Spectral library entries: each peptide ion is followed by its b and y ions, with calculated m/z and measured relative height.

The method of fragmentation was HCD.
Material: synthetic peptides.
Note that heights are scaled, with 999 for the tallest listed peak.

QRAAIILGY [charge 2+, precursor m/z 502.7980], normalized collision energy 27
-----
653.41  999 (b6)
766.49  776 (b7)
239.10  635 (y2)
182.08  449 (y1)
823.51  391 (b8)
540.33  334 (b5)
352.19  149 (y3)
327.21  65 (b6^2)
383.75  37 (b7^2)
427.24  25 (b4)
465.27  18 (y4)
412.26  17 (b8^2)
270.67  12 (b5^2)
285.17  12 (b2)
-----

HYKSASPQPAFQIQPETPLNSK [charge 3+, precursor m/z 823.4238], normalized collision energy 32
-----
885.47  999 (y8)
558.32  582 (y5)
899.44  351 (b8)
996.49  294 (b9)
534.27  228 (b10^2)
671.83  226 (b12^2)
301.13  178 (b2)
1126.61  175 (y10)
659.37  173 (y6)
443.24  152 (y8^2)
450.22  144 (b8^2)
674.33  142 (b6)
607.80  123 (b11^2)
348.19  118 (y3)
1013.53  117 (y9)
394.71  107 (y7^2)
728.37  106 (b13^2)
1067.53  102 (b10)
498.75  99 (b9^2)
1214.60  93 (b11)
788.41  80 (y7)
792.40  73 (b14^2)
587.29  70 (b5)
1342.65  59 (b12)
147.11  54 (y1)
1455.74  52 (b13)
234.14  48 (y2)
1569.83  48 (y14)
429.22  41 (b3)
771.38  41 (b7)
785.42  39 (y14^2)
1254.67  36 (y11)
507.27  35 (y9^2)
-----

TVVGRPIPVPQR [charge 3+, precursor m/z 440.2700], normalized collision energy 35
-----
559.84  999 (y10^2)
400.23  180 (y3)
201.12  149 (b2)
510.31  149 (y9^2)
596.35  134 (y5)
806.49  134 (y7)
175.12  134 (y1)
609.38  65 (y11^2)
723.45  43 (b7)
303.18  17 (y2)
499.30  16 (y4)
298.68  12 (y5^2)
513.31  12 (b5)
200.62  12 (y3^2)
257.16  11 (b5^2)
357.21  8 (b4)
305.69  6 (b6^2)
-----

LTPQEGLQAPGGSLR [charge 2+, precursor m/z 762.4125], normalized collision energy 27
-----
655.35  999 (y13^2)
586.33  125 (y6)
955.53  87 (y10)
657.37  75 (y7)
1084.57  68 (y11)
785.43  66 (y8)
1309.69  51 (y13)
705.87  41 (y14^2)
215.14  19 (b2)
898.51  17 (y9)
938.49  13 (b9)
1212.63  10 (y12)
606.82  9 (y12^2)
867.46  9 (b8)
569.29  8 (b5)
175.12  6 (y1)
739.40  6 (b7)
489.28  5 (y5)
440.25  5 (b4)
626.31  3 (b6)
288.20  3 (y2)
-----

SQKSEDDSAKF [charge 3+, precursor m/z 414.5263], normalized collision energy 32
-----
294.18  999 (y2)
166.09  695 (y1)
452.25  497 (y4)
365.22  412 (y3)
216.10  407 (b2)
567.28  322 (y5)
898.38  292 (y8)
682.30  177 (y6)
560.27  164 (b5)
431.22  155 (b4)
513.74  112 (y9^2)
675.29  85 (b6)
790.32  74 (b7)
344.19  74 (b3)
811.35  60 (y7)
183.11  32 (y3^2)
226.63  30 (y4^2)
-----

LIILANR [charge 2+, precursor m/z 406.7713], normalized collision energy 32
-----
586.37  999 (y5)
473.28  422 (y4)
227.18  286 (b2)
360.20  218 (y3)
175.12  92 (y1)
699.45  83 (y6)
289.16  24 (y2)
340.26  19 (b3)
293.69  3 (y5^2)
237.15  2 (y4^2)
-----

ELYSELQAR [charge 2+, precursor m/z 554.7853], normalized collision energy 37
-----
703.37  999 (y6)
866.44  695 (y7)
487.30  468 (y4)
616.34  321 (y5)
175.12  258 (y1)
374.21  191 (y3)
243.13  164 (b2)
246.16  122 (y2)
493.23  28 (b4)
979.52  19 (y8)
406.20  6 (b3)
-----

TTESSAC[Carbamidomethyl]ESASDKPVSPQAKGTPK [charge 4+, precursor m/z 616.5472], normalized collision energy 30
-----
203.10  999 (b2)
799.43  824 (y16^2)
711.35  735 (y21^3)
863.95  729 (y17^2)
943.97  653 (y18^2)
629.65  486 (y18^3)
413.74  435 (y8^2)
653.33  399 (y19^3)
754.36  358 (y22^3)
755.91  347 (y15^2)
555.32  345 (y11^2)
682.34  338 (y20^3)
979.49  337 (y19^2)
720.40  310 (y14^2)
619.37  309 (y12^2)
1109.63  259 (y11)
826.48  258 (y8)
244.17  238 (y2)
913.51  187 (y9)
1023.00  167 (y20^2)
457.26  162 (y9^2)
332.15  150 (b3)
576.30  146 (y17^3)
1066.52  107 (y21^2)
676.88  97 (y13^2)
601.37  90 (y6)
729.43  81 (y7)
533.29  59 (y16^3)
402.23  57 (y4)
504.28  56 (y15^3)
-----

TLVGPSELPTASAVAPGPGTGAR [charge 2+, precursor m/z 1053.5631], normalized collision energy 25
-----
1309.69  999 (y15)
712.37  554 (y8)
783.41  278 (y9)
797.44  182 (b8)
896.96  169 (y20^2)
1422.77  145 (y16)
1040.55  142 (y12)
868.45  110 (y19^2)
946.50  104 (y21^2)
882.48  86 (y10)
1394.75  77 (b15)
684.36  71 (b7)
953.52  58 (y11)
215.14  58 (b2)
1323.72  46 (b14)
1111.59  43 (y13)
1212.63  33 (y14)
1066.58  31 (b11)
558.30  31 (y6)
1551.81  30 (y17)
1735.90  29 (y19)
1792.92  27 (y20)
1153.61  22 (b12)
615.32  21 (y7)
371.23  20 (b4)
655.35  20 (y15^2)
175.12  16 (y1)
711.89  16 (y16^2)
1224.65  15 (b13)
555.31  14 (b6)
995.54  14 (b10)
303.18  13 (y3)
1638.84  12 (y18)
314.21  11 (b3)
461.25  8 (y5)
-----

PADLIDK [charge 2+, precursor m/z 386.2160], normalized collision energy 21
-----
674.37  999 (y6)
603.33  708 (y5)
147.11  362 (y1)
397.21  319 (b4)
169.10  304 (b2)
262.14  247 (y2)
625.32  231 (b6)
284.12  213 (b3)
488.31  160 (y4)
375.22  105 (y3)
510.29  101 (b5)
337.69  68 (y6^2)
-----

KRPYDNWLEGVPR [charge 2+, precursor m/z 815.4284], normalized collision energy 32
-----
1345.65  999 (y11)
970.51  670 (y8)
660.35  492 (b5)
428.26  389 (y4)
285.20  368 (b2)
371.24  339 (y3)
175.12  323 (y1)
1202.60  262 (b9)
272.17  173 (y2)
630.31  157 (b10^2)
1358.69  134 (b11)
751.38  133 (y12^2)
1259.62  95 (b10)
557.30  80 (y5)
-----

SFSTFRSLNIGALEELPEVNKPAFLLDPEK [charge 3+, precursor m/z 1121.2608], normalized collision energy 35
-----
373.21  999 (y3)
1029.56  618 (y9)
1281.66  516 (b12)
1040.52  353 (b9)
1652.83  302 (b15)
147.11  212 (y1)
488.24  204 (y4)
1210.62  192 (b11)
1596.86  174 (y14)
1153.60  172 (b10)
641.33  168 (b12^2)
1523.79  146 (b14)
235.11  132 (b2)
1394.74  132 (b13)
276.16  131 (y2)
601.32  130 (y5)
1271.70  119 (y11)
883.46  115 (b16^2)
726.36  97 (b6)
1765.91  89 (b16)
798.94  87 (y14^2)
926.47  85 (b8)
714.40  74 (y6)
605.81  72 (b11^2)
861.47  69 (y7)
813.39  69 (b7)
1157.66  68 (y10)
932.51  52 (y8)
423.19  47 (b4)
1370.77  45 (y12)
520.76  43 (b9^2)
577.30  36 (b10^2)
855.48  31 (y15^2)
697.88  26 (b13^2)
-----